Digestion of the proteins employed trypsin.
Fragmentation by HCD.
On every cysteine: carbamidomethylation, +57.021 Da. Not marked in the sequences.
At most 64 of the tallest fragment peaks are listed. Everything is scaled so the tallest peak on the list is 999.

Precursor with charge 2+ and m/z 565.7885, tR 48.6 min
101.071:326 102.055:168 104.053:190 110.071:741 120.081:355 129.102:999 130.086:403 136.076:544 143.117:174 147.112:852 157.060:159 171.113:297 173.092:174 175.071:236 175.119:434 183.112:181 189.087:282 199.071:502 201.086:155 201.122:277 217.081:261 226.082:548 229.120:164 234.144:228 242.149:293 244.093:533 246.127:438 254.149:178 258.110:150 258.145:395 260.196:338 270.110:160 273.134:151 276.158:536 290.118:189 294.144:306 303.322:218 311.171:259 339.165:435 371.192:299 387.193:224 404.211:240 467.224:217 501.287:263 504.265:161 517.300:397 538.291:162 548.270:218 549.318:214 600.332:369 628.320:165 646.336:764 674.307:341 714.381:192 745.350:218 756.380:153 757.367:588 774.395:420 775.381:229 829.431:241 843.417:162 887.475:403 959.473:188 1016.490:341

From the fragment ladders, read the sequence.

From precursor m/z 565.7885 and charge 2+, the neutral mass comes to 1129.562 Da.

y series, C-terminal residue first, counted from water plus a proton (19.018):
y1 147.112: +128.094 = K
y2 276.158: +129.046 = E
y3 404.211: +128.053 = Q
y4 517.300: +113.089 = L/I
y5 646.336: +129.036 = E
y6 774.395: +128.059 = Q
y7 887.475: +113.080 = L/I
Whole peptide (MH+) minus the last y ion: 243.09 = maybe D + Q, or E + N, or G + W; order not shown

Partial sequence: <gap 243.09>LQELQEK. L = Leu or Ile.

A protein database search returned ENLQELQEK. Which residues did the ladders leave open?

243.09 Da is EN, whose residues add up to 243.086.
Calculated mass 1129.562 Da; observed 1129.562 Da.

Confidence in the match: 0.99
What each peak is: 101.071 = Imm-Q | 102.055 = a1 | 129.102 = y1-H2O | 130.086 = y1-NH3 | 147.112 = y1 | 226.082 = b2-H2O | 244.093 = b2 | 258.145 = y2-H2O | 276.158 = y2 | 339.165 = b3-H2O | 371.192 = int. LQE | 387.193 = y3-NH3 | 404.211 = y3 | 467.224 = b4-H2O | 517.300 = y4 | 628.320 = y5-H2O | 646.336 = y5 | 756.380 = y6-H2O | 757.367 = y6-NH3 | 774.395 = y6 | 887.475 = y7